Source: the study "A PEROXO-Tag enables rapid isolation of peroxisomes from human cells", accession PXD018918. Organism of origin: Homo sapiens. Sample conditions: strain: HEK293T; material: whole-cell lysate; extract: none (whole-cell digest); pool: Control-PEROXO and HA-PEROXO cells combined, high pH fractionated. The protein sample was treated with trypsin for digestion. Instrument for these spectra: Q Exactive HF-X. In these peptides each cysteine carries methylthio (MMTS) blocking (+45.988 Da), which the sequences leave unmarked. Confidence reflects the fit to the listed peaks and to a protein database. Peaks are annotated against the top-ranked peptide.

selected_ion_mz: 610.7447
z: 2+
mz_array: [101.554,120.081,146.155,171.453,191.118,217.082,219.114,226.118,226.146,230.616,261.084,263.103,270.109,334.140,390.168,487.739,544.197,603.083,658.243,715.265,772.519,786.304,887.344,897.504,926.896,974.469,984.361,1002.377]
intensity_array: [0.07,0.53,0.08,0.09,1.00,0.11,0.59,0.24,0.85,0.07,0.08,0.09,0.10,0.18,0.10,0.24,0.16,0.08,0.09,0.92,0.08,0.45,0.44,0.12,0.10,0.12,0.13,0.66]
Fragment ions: 544.197 [y4+] | 658.243 [y5+] | 715.265 [y6+] | 786.304 [y7+] | 887.344 [y8+] | 1002.377 [y9+] | 219.114 [b2+] | 334.140 [b3+] | 984.361 [y9-H2O+] | 191.118 [a2+] | 217.082 [internal DT] | 263.103 [internal FD] | 120.081 [Imm-F]
Best hit: AFDTAGNGYCR
Confidence: 99%
Modified residues: only the fixed ones
Chemical formula: C50H73N15O17S2
Calculated mass: 1219.4750 Da
Share of listed intensity explained: 69%
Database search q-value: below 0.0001
From protein: Fatty acid synthase (FASN, P49327)
Taxon: Homo sapiens
Neutral mass: 1219.475 Da